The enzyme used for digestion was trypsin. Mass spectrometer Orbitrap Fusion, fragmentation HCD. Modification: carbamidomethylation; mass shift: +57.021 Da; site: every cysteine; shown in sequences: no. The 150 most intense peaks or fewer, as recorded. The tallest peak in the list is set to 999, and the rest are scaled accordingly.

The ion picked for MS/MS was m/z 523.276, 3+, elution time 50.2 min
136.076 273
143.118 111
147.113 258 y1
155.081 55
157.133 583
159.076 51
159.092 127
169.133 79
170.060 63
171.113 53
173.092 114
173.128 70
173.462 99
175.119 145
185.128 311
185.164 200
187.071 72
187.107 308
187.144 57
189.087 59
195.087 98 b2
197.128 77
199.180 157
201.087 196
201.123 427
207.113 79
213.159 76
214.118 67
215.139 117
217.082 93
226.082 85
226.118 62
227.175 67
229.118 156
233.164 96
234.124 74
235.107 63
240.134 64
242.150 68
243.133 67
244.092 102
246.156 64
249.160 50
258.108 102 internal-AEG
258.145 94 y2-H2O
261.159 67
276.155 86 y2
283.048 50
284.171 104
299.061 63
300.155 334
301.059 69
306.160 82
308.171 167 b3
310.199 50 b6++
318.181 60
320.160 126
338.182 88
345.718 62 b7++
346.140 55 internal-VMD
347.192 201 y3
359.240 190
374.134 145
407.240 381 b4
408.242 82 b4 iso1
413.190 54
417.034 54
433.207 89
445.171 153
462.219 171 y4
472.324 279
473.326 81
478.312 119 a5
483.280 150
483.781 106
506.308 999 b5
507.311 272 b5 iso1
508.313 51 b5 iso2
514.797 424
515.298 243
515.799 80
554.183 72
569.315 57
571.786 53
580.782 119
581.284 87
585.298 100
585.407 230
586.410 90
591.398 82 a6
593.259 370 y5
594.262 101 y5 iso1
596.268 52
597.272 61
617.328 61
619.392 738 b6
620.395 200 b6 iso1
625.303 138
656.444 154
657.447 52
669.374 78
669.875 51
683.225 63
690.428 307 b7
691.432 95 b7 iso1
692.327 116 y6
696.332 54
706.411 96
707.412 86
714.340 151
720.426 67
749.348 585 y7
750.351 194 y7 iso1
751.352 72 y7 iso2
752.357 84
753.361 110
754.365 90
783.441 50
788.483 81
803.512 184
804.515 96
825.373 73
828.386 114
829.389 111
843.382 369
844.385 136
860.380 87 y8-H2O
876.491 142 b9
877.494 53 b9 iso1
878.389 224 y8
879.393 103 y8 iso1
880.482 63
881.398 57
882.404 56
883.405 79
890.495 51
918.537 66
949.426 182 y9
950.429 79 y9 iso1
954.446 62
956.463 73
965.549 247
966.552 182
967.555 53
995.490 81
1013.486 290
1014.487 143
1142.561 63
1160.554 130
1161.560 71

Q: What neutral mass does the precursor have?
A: The calculation (m/z − 1.00728) × 3 returns 1566.806 Da.

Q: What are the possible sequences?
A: HGIVVLAEGVMDAEK (0.99)

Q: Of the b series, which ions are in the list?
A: b2, b3, b4, b5, b6, b7 and b9.

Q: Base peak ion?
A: The signal at m/z 506.308 is annotated b5: the first 5 residues (HGIVV), charge 1+.

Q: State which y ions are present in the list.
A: y1, y2, y3, y4, y5, y6, y7, y8 and y9.